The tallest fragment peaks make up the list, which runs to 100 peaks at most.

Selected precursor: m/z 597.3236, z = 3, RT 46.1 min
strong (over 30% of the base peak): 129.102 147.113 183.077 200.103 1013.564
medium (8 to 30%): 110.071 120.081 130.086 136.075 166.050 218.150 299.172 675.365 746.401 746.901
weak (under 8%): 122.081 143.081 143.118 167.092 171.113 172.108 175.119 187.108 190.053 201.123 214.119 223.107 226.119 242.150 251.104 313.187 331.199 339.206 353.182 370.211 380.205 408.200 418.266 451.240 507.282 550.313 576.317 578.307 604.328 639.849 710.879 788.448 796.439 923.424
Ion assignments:
147.11  y1+ +K
218.15  y2+ +A
418.27  y4+ +SL
604.33  y6+ +AD
675.37  y7+ +A
788.45  y8+ +I
1013.56  y10+ +PQ
507.28  y10++
639.85  y13++ +AGH
710.88  y15++ +AA
746.40  y16++ +A
200.10  b2+ +AQ
299.17  b3+ +V
370.21  b4+ +A
129.10  y1-H2O+
130.09  y1-NH3+
201.12  y2-NH3+
183.08  b2-NH3+
353.18  b4-NH3+
380.21  b9-H2O++
172.11  a2+
143.08  internal AA
143.12  internal VA-CO
171.11  internal VA
214.12  internal AAA
226.12  internal PQ
242.15  internal QI
313.19  internal QIA
339.21  internal PQI
110.07  imm. H
746.90  y16++ 13C
Assignment: AQVAAAAGHPQIAADSLAK
Assignment confidence: 99%
Other contenders: none close
Modified residues: none; Precursor error: +0.4 ppm; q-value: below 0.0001; Species: Solanum lycopersicum; Measured neutral mass: 1788.949 Da; Order taken from the database: A1-Q2, A7-H9, P10-Q11, A14-D15, S16-L17

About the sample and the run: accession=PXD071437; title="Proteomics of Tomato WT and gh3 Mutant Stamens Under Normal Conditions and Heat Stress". Sample origin: Solanum lycopersicum. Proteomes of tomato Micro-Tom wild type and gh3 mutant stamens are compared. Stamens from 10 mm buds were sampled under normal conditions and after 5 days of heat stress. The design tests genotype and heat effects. Stamens ground, lysed in SDT buffer, FASP tryptic digestion, nano-UPLC coupled to Q Exactive Plus orbitrap mass spectrometer. Digestion enzyme: trypsin.